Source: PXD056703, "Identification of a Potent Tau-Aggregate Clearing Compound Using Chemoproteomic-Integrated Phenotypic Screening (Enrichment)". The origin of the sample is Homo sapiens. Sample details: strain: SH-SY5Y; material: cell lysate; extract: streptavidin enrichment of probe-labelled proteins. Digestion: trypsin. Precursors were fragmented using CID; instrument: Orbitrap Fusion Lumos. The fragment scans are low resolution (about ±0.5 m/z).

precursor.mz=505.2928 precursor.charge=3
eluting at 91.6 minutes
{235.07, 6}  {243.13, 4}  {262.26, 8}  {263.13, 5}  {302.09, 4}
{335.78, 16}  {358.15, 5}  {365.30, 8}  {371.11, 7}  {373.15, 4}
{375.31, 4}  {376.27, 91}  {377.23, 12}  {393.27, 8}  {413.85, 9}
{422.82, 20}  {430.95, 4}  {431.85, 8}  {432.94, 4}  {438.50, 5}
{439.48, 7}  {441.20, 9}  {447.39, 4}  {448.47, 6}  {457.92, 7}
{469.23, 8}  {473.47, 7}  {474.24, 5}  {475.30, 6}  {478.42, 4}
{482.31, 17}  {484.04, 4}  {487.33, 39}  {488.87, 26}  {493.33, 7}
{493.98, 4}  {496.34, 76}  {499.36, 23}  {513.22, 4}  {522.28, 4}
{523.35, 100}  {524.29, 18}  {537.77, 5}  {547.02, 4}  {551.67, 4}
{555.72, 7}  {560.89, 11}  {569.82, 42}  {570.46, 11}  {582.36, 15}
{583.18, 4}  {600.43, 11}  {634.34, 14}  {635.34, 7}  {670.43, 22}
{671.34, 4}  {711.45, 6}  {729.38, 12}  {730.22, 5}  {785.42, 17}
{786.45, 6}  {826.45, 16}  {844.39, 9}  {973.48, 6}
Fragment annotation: y1 +K(+229.16) at 376.27 | y2 +F at 523.35 | y3 +F at 670.43 | y3^2 at 335.78 | y4 +D at 785.42 | y4^2 at 393.27 | y5^2 +E at 457.92 | b2 +EK(+229.16) at 487.33 | b3 +L at 600.43 | b4 +E at 729.38 | b4^2 at 365.30 | b5 +D at 844.39 | b5^2 at 422.82 | b6^2 +F at 496.34 | b7^2 +F at 569.82 | b2-18 at 469.23 | b3-18 at 582.36 | b4-18 at 711.45 | b5-18 at 826.45 | b5-18^2 at 413.85 | b6-18 at 973.48 | b7-18^2 at 560.89 | precursor-18^3 at 499.36 | y1 13C at 377.23 | y2 13C at 524.29 | b3-18 13C at 583.18 | y3 13C at 671.34 | b4 13C at 730.22 | y4 13C at 786.45
Putative IDs:
1) EK(+229.16)LEDFFK(+229.16) [0.99]
Modifications: a TMT 6/10/11-plex tag on K2 and a TMT 6/10/11-plex tag on K8
Precursor mass error: -1.9 ppm
Matched intensity: 73%
Cleavages seen: 6 of 7
Protein match: Sorting nexin-6 (SNX6, Q9UNH7)
Residues: 182-189
Taxon: Homo sapiens